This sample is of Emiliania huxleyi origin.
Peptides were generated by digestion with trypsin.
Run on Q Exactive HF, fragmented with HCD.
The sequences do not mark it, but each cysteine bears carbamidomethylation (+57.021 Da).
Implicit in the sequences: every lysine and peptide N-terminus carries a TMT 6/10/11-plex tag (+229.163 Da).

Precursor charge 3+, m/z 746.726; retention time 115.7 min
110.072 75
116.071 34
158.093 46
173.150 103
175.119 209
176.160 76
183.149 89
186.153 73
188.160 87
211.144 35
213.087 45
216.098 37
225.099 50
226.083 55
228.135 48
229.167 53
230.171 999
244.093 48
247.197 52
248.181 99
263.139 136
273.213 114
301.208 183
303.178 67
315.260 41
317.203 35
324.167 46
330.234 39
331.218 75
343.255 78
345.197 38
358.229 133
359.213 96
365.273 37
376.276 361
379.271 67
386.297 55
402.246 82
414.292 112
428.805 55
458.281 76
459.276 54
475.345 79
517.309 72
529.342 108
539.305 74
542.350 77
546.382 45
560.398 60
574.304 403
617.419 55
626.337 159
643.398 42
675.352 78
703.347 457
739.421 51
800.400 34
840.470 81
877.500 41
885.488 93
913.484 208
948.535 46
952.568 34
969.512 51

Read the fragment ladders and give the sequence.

The precursor ion at m/z 746.726 carries charge 3+, so its neutral mass is 2237.156 Da.

For the y series, read from the C-terminus and start from water plus a proton (19.018):
y1 175.119: +156.101 = R
y2 303.178: +128.059 = Q
y3 402.246: +99.068 = V
y4 539.305: +137.059 = H
y5 626.337: +87.032 = S
y6 739.421: +113.084 = L/I
y7 840.470: +101.049 = T
y8 969.512: +129.042 = E
Remaining mass between the last y ion and MH+: 1268.65 = an unread stretch

Stepping through the b ions from the N-terminus, beginning from a proton (1.007):
b1 358.229: +357.222 = Q with the terminal +229.16
b2 459.276: +101.047 = T
b3 574.304: +115.028 = D
b4 703.347: +129.043 = E
b5 800.400: +97.053 = P
b6 913.484: +113.084 = L/I

The complement of y 969.512 lies 356.17 from b 913.484: an unread stretch

Result: QTDEPL{356.17}ETLSHVQR, incomplete where a mass is shown. Leu and Ile weigh the same, so both are written L.

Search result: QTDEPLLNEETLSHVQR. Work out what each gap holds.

356.17: LNE, 356.170 by calculation
Calculated mass 2237.149 Da; observed 2237.156 Da.

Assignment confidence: firm, 99%
Marked peaks:
- 110.072: immonium H
- 158.093: y1-NH3
- 175.119: y1
- 230.171: intact tag
- 303.178: y2
- 324.167: int(SHV)
- 330.234: a1
- 358.229: b1
- 402.246: y3
- 459.276: b2
- 539.305: y4
- 574.304: b3
- 626.337: y5
- 675.352: a4
- 703.347: b4
- 739.421: y6
- 800.400: b5
- 840.470: y7
- 885.488: a6
- 913.484: b6
- 969.512: y8
Probable co-eluting peptide: AIQTYAAAVK (2+, m/z 747.46): y1 376.276, b2 414.292, y2 475.345, b3 542.350, y3 546.382, y4 617.419, b4 643.398, b6 877.500, b7 948.535, y7 952.568